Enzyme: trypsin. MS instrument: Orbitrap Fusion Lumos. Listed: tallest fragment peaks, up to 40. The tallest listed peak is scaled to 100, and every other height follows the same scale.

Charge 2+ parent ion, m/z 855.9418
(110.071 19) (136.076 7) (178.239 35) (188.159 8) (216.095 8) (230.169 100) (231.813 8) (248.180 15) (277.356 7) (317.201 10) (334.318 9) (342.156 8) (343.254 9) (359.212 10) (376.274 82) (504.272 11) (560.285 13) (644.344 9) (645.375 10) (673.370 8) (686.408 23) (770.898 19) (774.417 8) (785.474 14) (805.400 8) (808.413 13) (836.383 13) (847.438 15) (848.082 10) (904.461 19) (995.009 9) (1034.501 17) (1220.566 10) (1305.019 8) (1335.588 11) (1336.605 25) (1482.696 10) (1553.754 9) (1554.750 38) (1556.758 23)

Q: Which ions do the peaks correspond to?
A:
230.169: whole tag
376.274: y1
1034.501: b8
808.413: y4
560.285: b4
317.201: b1
645.375: a5
673.370: b5
774.417: b6

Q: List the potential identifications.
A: [+229.1629]-SGEGITEMWDK[+229.1629]
Assignment confidence: 99%

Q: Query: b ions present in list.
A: b1, b4, b5, b6 and b8.

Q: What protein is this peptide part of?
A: Metabolism of cobalamin associated A (MMAA, A0ABI7ZM88), residues 390 to 400.